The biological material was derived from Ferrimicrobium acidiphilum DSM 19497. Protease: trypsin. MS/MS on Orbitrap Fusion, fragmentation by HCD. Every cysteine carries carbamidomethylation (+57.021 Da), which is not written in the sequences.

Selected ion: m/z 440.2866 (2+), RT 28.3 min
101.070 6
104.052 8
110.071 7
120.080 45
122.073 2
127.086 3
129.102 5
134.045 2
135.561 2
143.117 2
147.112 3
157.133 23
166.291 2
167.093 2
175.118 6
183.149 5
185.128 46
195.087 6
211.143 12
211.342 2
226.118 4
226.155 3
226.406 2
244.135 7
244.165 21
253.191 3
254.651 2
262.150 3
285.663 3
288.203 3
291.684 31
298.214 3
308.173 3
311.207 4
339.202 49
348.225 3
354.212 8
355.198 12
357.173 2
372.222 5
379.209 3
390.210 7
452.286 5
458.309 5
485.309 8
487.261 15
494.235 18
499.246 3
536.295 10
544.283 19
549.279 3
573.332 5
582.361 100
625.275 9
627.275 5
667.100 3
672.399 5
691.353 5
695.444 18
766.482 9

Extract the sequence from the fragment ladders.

Precursor m/z = 440.2866, charge = 2+, neutral mass = 878.559 Da.

In the y series, reading runs from the C-terminus and begins at water plus a proton (19.018):
y1 147.112: +128.094 = K
y2 244.165: +97.053 = P
y3 372.222: +128.057 = Q
y4 485.309: +113.087 = L/I
y5 582.361: +97.052 = P
y6 695.444: +113.083 = L/I
y7 766.482: +71.038 = A
How far from the last y ion to MH+? 113.08 = L/I

Reading the b ions from the N-terminus, with a proton (1.007) as the start:
b2 185.128: +184.121 = perhaps A + L/I (order unknown)
b3 298.214: +113.086 = L/I

Peptide: LAIPLQPK | calculated mass: 878.559 Da. The ladders do not distinguish L from I.

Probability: 99%
What each peak is:
582.361,y5
339.202,int. PLQ
185.128,b2
291.684,y5++
157.133,a2
244.165,y2
695.444,y6
211.143,int. IP
355.198,y3-NH3
766.482,y7
485.309,y4
354.212,y3-H2O
101.070,immonium Q
183.149,int. IP-CO
129.102,y1-H2O
372.222,y3
452.286,int. IPLQ
226.118,int. QP
298.214,b3
226.155,y2-H2O
147.112,y1
348.225,y6++
Probably mixed in: HGIADMFGPQSR [z=3] - y1 175.118, b2 195.087, y2 262.150, b3 308.173, b4 379.209, y3 390.210, y4 487.261, b5 494.235, y5 544.283, b6 625.275, y6 691.353